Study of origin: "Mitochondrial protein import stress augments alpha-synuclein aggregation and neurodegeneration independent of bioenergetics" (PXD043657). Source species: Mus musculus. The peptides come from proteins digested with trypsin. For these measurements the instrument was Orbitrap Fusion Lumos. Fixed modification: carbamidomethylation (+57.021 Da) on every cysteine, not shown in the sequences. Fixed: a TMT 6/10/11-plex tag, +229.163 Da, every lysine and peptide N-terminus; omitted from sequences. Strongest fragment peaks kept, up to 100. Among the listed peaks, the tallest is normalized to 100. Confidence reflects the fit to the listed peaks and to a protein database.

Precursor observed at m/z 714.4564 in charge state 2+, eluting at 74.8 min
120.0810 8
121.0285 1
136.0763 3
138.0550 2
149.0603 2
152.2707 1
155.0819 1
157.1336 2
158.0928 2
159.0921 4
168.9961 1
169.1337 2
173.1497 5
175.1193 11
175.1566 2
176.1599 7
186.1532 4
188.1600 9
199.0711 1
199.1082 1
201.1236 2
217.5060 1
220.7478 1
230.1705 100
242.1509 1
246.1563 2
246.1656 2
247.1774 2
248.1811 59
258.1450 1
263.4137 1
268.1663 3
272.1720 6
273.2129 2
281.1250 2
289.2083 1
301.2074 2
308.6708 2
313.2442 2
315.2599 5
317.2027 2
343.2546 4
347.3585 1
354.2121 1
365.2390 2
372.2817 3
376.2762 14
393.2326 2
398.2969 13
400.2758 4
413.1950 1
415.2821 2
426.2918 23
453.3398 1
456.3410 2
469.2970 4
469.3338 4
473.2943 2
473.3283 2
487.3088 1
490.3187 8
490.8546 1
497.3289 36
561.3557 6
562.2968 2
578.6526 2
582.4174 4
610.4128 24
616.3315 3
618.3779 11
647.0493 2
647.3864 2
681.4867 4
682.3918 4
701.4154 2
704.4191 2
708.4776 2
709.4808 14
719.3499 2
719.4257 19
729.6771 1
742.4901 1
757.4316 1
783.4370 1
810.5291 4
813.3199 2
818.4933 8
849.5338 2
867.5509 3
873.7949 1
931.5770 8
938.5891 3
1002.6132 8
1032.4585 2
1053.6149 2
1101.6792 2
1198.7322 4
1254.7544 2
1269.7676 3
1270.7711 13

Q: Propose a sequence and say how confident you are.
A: PVALVTGANK
Confidence in the match: very strong, 99%
Other contenders: none

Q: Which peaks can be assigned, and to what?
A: {"376.2762": "y1", "490.3187": "y2", "561.3557": "y3", "618.3779": "y4", "719.4257": "y5", "818.4933": "y6", "931.5770": "y7", "1002.6132": "y8", "1101.6792": "y9", "426.2918": "b2", "497.3289": "b3", "610.4128": "b4", "709.4808": "b5", "810.5291": "b6", "867.5509": "b7", "938.5891": "b8", "473.2943": "y2-NH3", "701.4154": "y5-H2O", "849.5338": "b7-H2O", "398.2969": "a2", "469.3338": "a3", "582.4174": "a4", "681.4867": "a5", "258.1450": "int VTG", "230.1705": "tag ion"}